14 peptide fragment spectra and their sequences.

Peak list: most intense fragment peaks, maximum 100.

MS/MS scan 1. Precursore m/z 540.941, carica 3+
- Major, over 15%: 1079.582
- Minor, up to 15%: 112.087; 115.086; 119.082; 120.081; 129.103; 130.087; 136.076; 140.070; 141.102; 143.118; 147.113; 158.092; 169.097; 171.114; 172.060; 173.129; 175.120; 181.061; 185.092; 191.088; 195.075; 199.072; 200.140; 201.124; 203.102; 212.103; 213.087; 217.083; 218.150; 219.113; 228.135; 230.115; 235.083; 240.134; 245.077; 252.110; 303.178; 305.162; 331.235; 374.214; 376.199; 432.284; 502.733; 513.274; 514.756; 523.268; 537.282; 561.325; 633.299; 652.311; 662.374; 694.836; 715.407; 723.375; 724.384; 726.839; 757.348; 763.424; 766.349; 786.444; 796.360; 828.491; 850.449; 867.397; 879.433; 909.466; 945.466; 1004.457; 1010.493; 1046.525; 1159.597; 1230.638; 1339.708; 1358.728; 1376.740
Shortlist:
1) DEGIRGETTTETLAK | 0.99
Protein: Probable acetyl-CoA acetyltransferase (SRIMR7_12435, A0ABY3Z019)
Residues: 224-238
Species: Streptomyces rimosus
Neutral mass: 1619.801 Da
Fragment assignments:
  112.087 imm. R-17
  129.103 y_1-18
  130.087 y_1-17
  147.113 y_1
  200.140 y_2-18
  201.124 y_2-17
  217.083 a_2
  218.150 y_2
  245.077 b_2
  331.235 y_3
  432.284 y_4
  561.325 y_5
  662.374 y_6
  757.348 b_7
  763.424 y_7
  1358.728 y_13-18
  1376.740 y_13

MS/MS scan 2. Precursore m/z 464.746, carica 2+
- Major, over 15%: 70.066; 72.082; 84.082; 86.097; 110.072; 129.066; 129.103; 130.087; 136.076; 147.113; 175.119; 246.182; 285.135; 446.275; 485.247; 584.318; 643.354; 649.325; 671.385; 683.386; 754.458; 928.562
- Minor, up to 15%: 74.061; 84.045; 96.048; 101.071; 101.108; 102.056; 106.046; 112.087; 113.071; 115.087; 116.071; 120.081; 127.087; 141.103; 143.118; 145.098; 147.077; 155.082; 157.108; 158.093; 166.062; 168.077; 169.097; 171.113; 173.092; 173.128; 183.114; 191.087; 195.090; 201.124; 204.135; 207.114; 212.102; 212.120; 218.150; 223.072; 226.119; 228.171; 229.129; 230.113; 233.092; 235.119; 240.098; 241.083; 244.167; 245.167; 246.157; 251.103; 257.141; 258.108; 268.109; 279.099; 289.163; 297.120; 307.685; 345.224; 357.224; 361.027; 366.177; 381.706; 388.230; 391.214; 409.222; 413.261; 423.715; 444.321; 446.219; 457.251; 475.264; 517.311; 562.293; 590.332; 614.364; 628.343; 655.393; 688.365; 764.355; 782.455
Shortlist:
1) EQGPATVAR | 0.99
Protein: Arginase (rocF, A0ABY3YWL7)
Residues: 203-211
Species: Streptomyces rimosus
Neutral mass: 927.477 Da
Fragment assignments:
  70.066 imm. P
  72.082 imm. V
  74.061 imm. T
  84.045 imm. E-18
  101.071 imm. Q
  102.056 a_1
  112.087 imm. R-17
  157.108 y_1-18
  158.093 y_1-17
  175.119 y_1
  226.119 GPA internal
  229.129 y_2-17
  230.113 a_2
  240.098 b_2-18
  241.083 b_2-17
  246.157 y_2
  258.108 b_2
  297.120 b_3-18
  307.685 y_6^2
  345.224 y_3
  446.275 y_4
  517.311 y_5
  614.364 y_6
  671.385 y_7

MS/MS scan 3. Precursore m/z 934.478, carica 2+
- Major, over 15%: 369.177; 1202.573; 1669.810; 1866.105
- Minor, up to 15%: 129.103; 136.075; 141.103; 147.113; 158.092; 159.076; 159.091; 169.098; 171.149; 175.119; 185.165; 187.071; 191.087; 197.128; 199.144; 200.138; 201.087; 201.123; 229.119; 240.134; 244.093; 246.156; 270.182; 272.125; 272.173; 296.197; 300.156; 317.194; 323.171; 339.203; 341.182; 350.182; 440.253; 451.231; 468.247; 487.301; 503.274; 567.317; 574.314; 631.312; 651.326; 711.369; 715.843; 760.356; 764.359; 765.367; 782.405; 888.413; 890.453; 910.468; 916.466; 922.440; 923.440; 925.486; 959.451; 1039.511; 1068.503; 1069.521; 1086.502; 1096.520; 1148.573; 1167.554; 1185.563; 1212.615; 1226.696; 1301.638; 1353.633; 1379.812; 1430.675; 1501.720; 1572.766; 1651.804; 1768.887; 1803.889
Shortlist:
1) VVPAAEVYEQAHAWAAR | 0.99
Protein: Enoyl-CoA hydratase echA8 (echA3, A0ABY3YXT7)
Residues: 177-193
Species: Streptomyces rimosus
Neutral mass: 1866.941 Da
Fragment assignments:
  136.075 imm. Y
  141.103 PA-28 internal
  158.092 y_1-17
  159.091 imm. W
  169.098 PA internal
  171.149 a_2
  175.119 y_1
  197.128 VP internal
  199.144 b_2
  201.087 AE internal
  201.123 EV-28 internal
  229.119 EV internal
  240.134 PAA internal
  246.156 y_2
  272.125 AAE internal
  296.197 b_3
  300.156 AEV internal
  317.194 y_3
  339.203 VPAA internal
  369.177 PAAE internal
  468.247 PAAEV internal
  503.274 y_4
  567.317 b_6
  574.314 y_5
  631.312 PAAEVY internal
  651.326 y_11^2
  711.369 y_6
  715.843 y_12^2
  782.405 y_7
  910.468 y_8
  925.486 parent-18^2
  1039.511 y_9
  1069.521 b_10-17
  1185.563 y_10-17
  1202.573 y_10
  1301.638 y_11
  1430.675 y_12
  1501.720 y_13
  1572.766 y_14
  1651.804 y_15-18
  1669.810 y_15
  1768.887 y_16

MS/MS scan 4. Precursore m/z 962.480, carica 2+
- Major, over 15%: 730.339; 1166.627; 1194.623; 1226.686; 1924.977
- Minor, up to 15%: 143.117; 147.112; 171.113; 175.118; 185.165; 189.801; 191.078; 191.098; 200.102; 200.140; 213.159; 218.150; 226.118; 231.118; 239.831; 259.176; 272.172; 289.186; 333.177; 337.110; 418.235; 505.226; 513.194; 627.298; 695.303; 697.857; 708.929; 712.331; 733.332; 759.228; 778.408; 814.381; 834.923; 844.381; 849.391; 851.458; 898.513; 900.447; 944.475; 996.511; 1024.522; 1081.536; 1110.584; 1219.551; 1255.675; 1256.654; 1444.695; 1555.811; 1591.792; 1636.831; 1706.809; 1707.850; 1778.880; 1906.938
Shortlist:
1) REAAQSGNPLGLPQGDDAK | 0.90
Protein: Signal recognition particle protein (ffh, A0ABY3YXF2)
Residues: 487-505
Species: Streptomyces rimosus
Neutral mass: 1922.945 Da
Fragment assignments:
  143.117 LG-28 internal
  147.112 y_1
  171.113 LG internal
  200.102 AQ internal
  200.140 y_2-18
  218.150 y_2
  226.118 PQ internal
  333.177 y_3
  505.226 y_5
  513.194 PQGDD internal
  712.331 y_7-18
  730.339 y_7
  814.381 b_8
  900.447 y_9
  996.511 y_10-17
  1024.522 b_10
  1081.536 b_11
  1110.584 y_11
  1166.627 a_12
  1194.623 b_12
  1591.792 b_16
  1706.809 b_17

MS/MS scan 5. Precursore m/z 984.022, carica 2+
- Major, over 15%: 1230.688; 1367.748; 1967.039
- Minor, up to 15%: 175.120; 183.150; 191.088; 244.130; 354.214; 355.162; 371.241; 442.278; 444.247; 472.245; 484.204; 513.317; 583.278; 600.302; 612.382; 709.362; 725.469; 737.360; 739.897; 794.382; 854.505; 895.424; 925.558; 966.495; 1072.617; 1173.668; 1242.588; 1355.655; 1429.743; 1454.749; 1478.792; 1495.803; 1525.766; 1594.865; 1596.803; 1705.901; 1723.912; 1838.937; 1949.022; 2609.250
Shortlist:
1) KDEVQHGTFAELVAAPVR | 0.99
Protein: Zinc-type alcohol dehydrogenase-like protein (SRIMR7_07040, A0ABY3YWW4)
Residues: 93-110
Species: Streptomyces rimosus
Neutral mass: 1966.029 Da
Fragment assignments:
  175.120 y_1
  244.130 b_2
  354.214 y_3-17
  355.162 b_3-18
  371.241 y_3
  442.278 y_4
  444.247 a_4
  472.245 b_4
  513.317 y_5
  583.278 b_5-17
  600.302 b_5
  612.382 y_6
  709.362 a_6
  725.469 y_7
  737.360 b_6
  739.897 y_14-17^2
  794.382 b_7
  854.505 y_8
  895.424 b_8
  925.558 y_9
  1072.617 y_10
  1173.668 y_11
  1230.688 y_12
  1242.588 b_11
  1355.655 b_12
  1367.748 y_13
  1454.749 b_13
  1478.792 y_14-17
  1495.803 y_14
  1525.766 b_14
  1594.865 y_15
  1596.803 b_15
  1705.901 y_16-18
  1723.912 y_16
  1838.937 y_17
  1967.039 parent

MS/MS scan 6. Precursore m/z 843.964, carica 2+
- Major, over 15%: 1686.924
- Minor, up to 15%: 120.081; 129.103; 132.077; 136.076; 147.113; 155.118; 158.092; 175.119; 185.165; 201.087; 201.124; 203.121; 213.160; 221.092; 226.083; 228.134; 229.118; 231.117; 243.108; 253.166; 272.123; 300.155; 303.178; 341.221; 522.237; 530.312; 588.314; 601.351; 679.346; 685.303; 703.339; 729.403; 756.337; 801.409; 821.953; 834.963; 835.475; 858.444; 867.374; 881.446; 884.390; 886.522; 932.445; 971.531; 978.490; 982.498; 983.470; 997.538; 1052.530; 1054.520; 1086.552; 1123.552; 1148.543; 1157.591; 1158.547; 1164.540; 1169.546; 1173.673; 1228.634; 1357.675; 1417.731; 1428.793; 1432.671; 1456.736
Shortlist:
1) IRDESTVPVIMLSAR | 0.90
Protein: Transcriptional regulatory protein CseB (cseB, A0ABY3Z180)
Residues: 69-83
Species: Streptomyces rimosus
Neutral mass: 1685.913 Da
Fragment assignments:
  158.092 y_1-17
  175.119 y_1
  253.166 b_2-17
  685.303 b_6-17
  801.409 b_7
  834.963 parent-18^2
  881.446 b_8-17
  886.522 y_8
  997.538 b_9
  1173.673 y_11
  1417.731 y_13
  1686.924 parent

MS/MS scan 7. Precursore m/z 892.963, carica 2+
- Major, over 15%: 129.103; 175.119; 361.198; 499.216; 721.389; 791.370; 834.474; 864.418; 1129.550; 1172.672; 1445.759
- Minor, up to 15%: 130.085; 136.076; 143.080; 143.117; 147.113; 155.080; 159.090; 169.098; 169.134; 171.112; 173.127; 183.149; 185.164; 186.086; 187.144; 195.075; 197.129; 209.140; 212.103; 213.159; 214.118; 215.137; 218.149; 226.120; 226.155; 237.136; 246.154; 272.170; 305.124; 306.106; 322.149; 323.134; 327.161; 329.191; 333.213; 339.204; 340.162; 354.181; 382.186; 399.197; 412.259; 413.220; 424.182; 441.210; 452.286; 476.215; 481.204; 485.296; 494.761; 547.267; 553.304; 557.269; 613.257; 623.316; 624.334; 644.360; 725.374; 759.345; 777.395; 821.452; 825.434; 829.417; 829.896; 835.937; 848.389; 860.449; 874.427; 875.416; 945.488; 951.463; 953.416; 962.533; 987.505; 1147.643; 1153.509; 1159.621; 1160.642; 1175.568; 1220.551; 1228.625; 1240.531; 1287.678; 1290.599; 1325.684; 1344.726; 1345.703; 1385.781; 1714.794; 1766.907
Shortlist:
1) NPQTGDPIQIPAGYSVK | 0.99
Protein: DNA-binding protein HU (hup1, A0ABY3Z685)
Residues: 63-79
Species: Streptomyces rimosus
Neutral mass: 1783.911 Da
Fragment assignments:
  129.103 y_1-18
  130.085 y_1-17
  136.076 imm. Y
  147.113 y_1
  195.075 b_2-17
  212.103 b_2
  226.120 PAG internal
  322.149 b_3-18
  323.134 b_3-17
  333.213 y_3
  339.204 PIQ internal
  340.162 b_3
  424.182 b_4-17
  441.210 b_4
  452.286 PIQI internal
  476.215 PAGYS internal
  481.204 b_5-17
  499.216 PQTGD internal
  553.304 y_5
  613.257 b_6
  624.334 y_6
  644.360 y_12^2
  721.389 y_7
  834.474 y_8
  835.937 y_16^2
  951.463 b_9
  962.533 y_9
  1172.672 y_11
  1287.678 y_12
  1344.726 y_13
  1445.759 y_14

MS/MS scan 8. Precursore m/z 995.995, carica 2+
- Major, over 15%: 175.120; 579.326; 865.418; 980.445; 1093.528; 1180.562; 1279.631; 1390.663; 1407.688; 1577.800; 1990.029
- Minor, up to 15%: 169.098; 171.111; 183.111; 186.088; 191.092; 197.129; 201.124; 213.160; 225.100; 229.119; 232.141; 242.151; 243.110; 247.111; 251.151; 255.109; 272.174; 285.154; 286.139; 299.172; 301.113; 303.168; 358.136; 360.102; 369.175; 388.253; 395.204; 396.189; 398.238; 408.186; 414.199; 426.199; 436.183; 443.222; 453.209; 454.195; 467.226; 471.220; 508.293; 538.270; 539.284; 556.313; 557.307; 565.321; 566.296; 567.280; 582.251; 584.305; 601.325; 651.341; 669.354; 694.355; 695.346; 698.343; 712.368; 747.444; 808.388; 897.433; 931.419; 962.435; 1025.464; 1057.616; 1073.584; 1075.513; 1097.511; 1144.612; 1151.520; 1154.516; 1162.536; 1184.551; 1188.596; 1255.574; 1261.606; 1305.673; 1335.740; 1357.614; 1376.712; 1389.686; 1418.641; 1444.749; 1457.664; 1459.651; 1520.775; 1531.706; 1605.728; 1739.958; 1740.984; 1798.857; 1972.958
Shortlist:
1) LDGQGLQVSLDGNDALYGR | 0.99
Protein: Dimodular nonribosomal peptide synthase (dhbF15, A0ABY3ZEW8)
Residues: 383-401
Species: Streptomyces rimosus
Neutral mass: 1989.975 Da
Fragment assignments:
  171.111 GL internal
  175.120 y_1
  186.088 GQ internal
  201.124 a_2
  229.119 b_2
  232.141 y_2
  242.151 LQ internal
  243.110 GQG internal
  286.139 b_3
  299.172 QGL internal
  301.113 DGQ internal
  358.136 DGQG internal
  395.204 y_3
  396.189 b_4-18
  398.238 GLQV internal
  414.199 b_4
  443.222 a_5
  453.209 b_5-18
  454.195 b_5-17
  471.220 b_5
  508.293 y_4
  556.313 a_6
  566.296 b_6-18
  567.280 b_6-17
  579.326 y_5
  584.305 b_6
  694.355 y_6
  712.368 b_7
  865.418 y_8
  962.435 y_9-18
  980.445 y_9
  1075.513 y_10-18
  1093.528 y_10
  1180.562 y_11
  1279.631 y_12
  1389.686 y_13-18
  1390.663 y_13-17
  1407.688 y_13
  1520.775 y_14
  1577.800 y_15
  1798.857 b_18-18

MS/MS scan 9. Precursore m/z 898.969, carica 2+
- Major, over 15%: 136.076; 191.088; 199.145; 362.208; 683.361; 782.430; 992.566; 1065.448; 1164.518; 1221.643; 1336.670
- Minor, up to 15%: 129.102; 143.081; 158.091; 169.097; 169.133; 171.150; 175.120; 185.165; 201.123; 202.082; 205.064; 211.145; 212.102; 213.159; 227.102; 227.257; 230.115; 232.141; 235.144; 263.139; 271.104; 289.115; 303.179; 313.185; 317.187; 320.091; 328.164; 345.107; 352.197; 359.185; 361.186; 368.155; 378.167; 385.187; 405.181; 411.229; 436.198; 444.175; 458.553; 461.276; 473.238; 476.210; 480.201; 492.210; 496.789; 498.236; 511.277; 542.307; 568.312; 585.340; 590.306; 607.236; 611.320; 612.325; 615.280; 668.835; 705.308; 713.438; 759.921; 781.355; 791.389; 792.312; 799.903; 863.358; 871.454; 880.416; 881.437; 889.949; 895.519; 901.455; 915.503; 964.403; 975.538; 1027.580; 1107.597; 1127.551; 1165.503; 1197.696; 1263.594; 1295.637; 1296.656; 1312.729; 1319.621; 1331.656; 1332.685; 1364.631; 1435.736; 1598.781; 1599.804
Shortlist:
1) VVYVDNDPIVATHAGAR | 0.99
Protein: S-adenosyl methyltransferase (SRIMR7_05735, A0ABY3YVG7)
Residues: 123-139
Species: Streptomyces rimosus
Neutral mass: 1795.923 Da
Fragment assignments:
  136.076 imm. Y
  158.091 y_1-17
  171.150 a_2
  175.120 y_1
  185.165 IV-28 internal
  199.145 b_2
  211.145 PI internal
  213.159 IV internal
  235.144 VY-28 internal
  263.139 VY internal
  303.179 y_3
  345.107 DND internal
  362.208 b_3
  378.167 YVD internal
  444.175 VDND internal
  461.276 b_4
  492.210 YVDN internal
  496.789 y_10^2
  511.277 y_5
  611.320 y_12^2
  612.325 y_6
  668.835 y_13^2
  683.361 y_7
  782.430 y_8
  791.389 y_15-17^2
  799.903 y_15^2
  895.519 y_9
  975.538 y_10-17
  992.566 y_10
  1107.597 y_11
  1221.643 y_12
  1319.621 y_13-17
  1336.670 y_13
  1435.736 y_14
  1598.781 y_15

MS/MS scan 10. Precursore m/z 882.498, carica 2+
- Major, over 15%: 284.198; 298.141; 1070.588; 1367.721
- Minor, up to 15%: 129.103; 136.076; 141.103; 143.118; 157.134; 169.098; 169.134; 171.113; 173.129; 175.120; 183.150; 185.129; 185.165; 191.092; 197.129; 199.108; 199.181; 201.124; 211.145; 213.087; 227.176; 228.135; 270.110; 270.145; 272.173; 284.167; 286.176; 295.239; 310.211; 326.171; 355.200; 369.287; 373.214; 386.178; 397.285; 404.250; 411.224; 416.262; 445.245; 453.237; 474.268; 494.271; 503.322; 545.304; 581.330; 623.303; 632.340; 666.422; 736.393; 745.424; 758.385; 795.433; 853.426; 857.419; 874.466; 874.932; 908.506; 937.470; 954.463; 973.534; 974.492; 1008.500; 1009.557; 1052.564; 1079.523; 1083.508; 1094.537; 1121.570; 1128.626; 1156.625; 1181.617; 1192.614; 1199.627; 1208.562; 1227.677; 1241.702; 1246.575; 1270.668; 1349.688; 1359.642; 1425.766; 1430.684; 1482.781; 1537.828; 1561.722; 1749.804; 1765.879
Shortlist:
1) LLGLPAEPVELSEAAVR | 0.99
Protein: Phosphoserine phosphatase RsbU (rsbU9, A0ABY3Z4P5)
Residues: 33-49
Species: Streptomyces rimosus
Neutral mass: 1762.981 Da
Fragment assignments:
  141.103 PA-28 internal
  143.118 LG-28 internal
  169.098 PA internal
  169.134 PV-28 internal
  171.113 LG internal
  173.129 LS-28 internal
  175.120 y_1
  183.150 LP-28 internal
  197.129 PV internal
  199.181 a_2
  201.124 LS internal
  211.145 LP internal
  227.176 b_2
  284.198 b_3
  298.141 PAE internal
  326.171 EPV internal
  369.287 a_4
  397.285 b_4
  411.224 LPAE internal
  416.262 y_4
  545.304 y_5
  623.303 PAEPVE internal
  632.340 y_6
  745.424 y_7
  874.466 y_8
  973.534 y_9
  1070.588 y_10
  1181.617 y_11-18
  1199.627 y_11
  1270.668 y_12
  1367.721 y_13
  1537.828 y_15

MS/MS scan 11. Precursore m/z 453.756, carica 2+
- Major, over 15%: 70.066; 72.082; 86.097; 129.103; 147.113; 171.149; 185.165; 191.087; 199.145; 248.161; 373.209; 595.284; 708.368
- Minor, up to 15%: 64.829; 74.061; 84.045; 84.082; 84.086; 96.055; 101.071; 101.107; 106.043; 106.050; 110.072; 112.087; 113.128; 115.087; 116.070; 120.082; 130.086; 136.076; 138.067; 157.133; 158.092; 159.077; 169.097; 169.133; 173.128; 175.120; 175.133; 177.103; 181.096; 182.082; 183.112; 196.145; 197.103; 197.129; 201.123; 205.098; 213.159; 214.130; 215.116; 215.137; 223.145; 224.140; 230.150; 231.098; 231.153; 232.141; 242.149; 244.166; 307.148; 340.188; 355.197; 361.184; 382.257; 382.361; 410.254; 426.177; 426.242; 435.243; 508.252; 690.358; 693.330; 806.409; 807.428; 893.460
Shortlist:
1) VVLSFEGR | 0.99
Protein: 27 kDa antigen Cfp30B (SRIMR7_36310, A0ABY3ZE21)
Residues: 184-191
Species: Streptomyces rimosus
Neutral mass: 905.497 Da
Fragment assignments:
  72.082 imm. V
  84.045 imm. E-18
  86.097 imm. L/I
  112.087 imm. R-17
  120.082 imm. F
  158.092 y_1-17
  171.149 a_2
  173.128 LS-28 internal
  175.120 y_1
  183.112 LS-18 internal
  185.165 VL-28 internal
  199.145 b_2
  201.123 LS internal
  213.159 VL internal
  214.130 y_2-18
  215.116 y_2-17
  232.141 y_2
  361.184 y_3
  508.252 y_4
  595.284 y_5
  690.358 y_6-18
  708.368 y_6

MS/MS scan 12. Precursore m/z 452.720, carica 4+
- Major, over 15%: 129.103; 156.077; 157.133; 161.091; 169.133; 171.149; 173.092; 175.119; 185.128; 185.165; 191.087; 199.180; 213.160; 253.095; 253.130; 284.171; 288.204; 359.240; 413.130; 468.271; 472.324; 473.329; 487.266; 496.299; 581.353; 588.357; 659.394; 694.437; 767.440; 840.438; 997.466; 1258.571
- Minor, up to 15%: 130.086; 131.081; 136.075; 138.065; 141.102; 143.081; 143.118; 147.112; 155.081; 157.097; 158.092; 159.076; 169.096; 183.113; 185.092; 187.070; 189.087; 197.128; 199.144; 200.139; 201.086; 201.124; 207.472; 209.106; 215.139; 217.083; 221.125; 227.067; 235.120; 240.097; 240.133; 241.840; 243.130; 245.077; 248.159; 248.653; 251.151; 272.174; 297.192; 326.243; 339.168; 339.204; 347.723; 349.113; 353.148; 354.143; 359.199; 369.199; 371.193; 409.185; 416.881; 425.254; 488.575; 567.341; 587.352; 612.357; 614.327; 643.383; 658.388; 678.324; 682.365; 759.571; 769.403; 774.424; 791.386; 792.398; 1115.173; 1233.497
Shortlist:
1) TSGVTDHLAEDDAHALR | 0.99
Protein: Methylmalonyl-CoA carboxyltransferase 12S subunit (SRIMR7_26280, A0ABY3ZB42)
Residues: 247-263
Species: Streptomyces rimosus
Neutral mass: 1806.851 Da
Fragment assignments:
  158.092 y_1-17
  161.091 a_2
  175.119 y_1
  189.087 b_2
  248.653 y_4^2
  284.171 y_5^2
  288.204 y_2
  354.143 TDH internal
  359.240 y_3
  488.575 y_13^3
  496.299 y_4
  567.341 y_5
  682.365 y_6
  997.466 y_9

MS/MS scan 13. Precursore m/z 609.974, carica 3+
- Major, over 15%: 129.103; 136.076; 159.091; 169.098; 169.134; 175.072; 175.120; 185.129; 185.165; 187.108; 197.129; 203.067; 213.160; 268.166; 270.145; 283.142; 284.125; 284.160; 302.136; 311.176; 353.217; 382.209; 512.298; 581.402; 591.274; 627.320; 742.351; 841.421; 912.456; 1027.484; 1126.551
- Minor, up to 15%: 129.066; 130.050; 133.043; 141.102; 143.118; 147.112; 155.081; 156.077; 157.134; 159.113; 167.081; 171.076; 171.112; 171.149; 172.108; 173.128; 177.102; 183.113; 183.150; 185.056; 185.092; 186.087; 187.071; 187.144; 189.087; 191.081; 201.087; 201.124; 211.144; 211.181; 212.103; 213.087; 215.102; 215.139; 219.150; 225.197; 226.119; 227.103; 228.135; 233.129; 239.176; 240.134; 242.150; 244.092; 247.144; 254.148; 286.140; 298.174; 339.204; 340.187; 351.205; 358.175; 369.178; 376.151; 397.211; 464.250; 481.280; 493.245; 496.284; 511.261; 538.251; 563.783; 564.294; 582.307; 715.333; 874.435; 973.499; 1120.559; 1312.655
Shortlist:
1) DSVLTSVVDAVDDTVHR | 0.99
Protein: SPFH domain / Band 7 family protein (SRIMR7_26010, A0ABY3Z5P4)
Residues: 498-514
Species: Streptomyces rimosus
Neutral mass: 1826.900 Da
Fragment assignments:
  175.072 a_2
  175.120 y_1
  185.056 b_2-18
  203.067 b_2
  284.125 b_3-18
  286.140 VDA internal
  302.136 b_3
  397.211 b_4-18
  512.298 y_4
  563.783 y_10^2
  627.320 y_5
  742.351 y_6
  841.421 y_7
  912.456 y_8
  1027.484 y_9
  1126.551 y_10
  1312.655 y_12

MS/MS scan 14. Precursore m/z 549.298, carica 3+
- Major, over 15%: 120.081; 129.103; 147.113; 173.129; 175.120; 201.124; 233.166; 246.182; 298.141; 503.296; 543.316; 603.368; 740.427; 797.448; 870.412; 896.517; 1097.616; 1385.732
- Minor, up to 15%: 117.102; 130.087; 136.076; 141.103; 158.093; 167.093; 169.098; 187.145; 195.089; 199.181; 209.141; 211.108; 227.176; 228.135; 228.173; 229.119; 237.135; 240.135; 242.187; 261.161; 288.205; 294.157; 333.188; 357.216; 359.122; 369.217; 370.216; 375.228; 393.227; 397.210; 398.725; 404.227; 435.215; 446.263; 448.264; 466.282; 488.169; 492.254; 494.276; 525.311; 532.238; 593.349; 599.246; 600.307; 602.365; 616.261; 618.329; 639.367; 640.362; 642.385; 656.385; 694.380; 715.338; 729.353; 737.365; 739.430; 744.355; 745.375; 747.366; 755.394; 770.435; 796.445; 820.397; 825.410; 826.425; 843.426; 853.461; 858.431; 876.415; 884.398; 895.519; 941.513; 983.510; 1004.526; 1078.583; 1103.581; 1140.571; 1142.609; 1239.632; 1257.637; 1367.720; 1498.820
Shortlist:
1) FLKDNEEKVPAEVK | 0.99
Protein: Chaperone protein DnaK (dnaK1, A0ABY3Z805)
Residues: 520-533
Species: Streptomyces rimosus
Neutral mass: 1644.872 Da
Fragment assignments:
  120.081 imm. F
  129.103 y_1-18
  130.087 y_1-17
  147.113 y_1
  228.173 y_2-18
  233.166 a_2
  246.182 y_2
  261.161 b_2
  298.141 PAE internal
  357.216 y_3-18
  359.122 DNE internal
  375.228 y_3
  397.210 VPAE internal
  446.263 y_4
  543.316 y_5
  618.329 b_5
  642.385 y_6
  729.353 b_6-18
  747.366 b_6
  876.415 b_7
  1103.581 b_9
  1142.609 y_10
  1239.632 y_11-18
  1257.637 y_11
  1367.720 y_12-18
  1385.732 y_12
  1498.820 y_13

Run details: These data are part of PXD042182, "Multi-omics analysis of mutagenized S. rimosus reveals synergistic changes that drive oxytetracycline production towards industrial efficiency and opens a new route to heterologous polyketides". The sample comes from Streptomyces rimosus subsp. rimosus. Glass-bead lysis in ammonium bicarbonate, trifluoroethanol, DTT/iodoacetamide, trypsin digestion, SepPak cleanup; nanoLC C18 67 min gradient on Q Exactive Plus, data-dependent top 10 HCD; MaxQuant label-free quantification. Digestion: trypsin. Charge deconvolution was applied to those fragments whose charge was readable.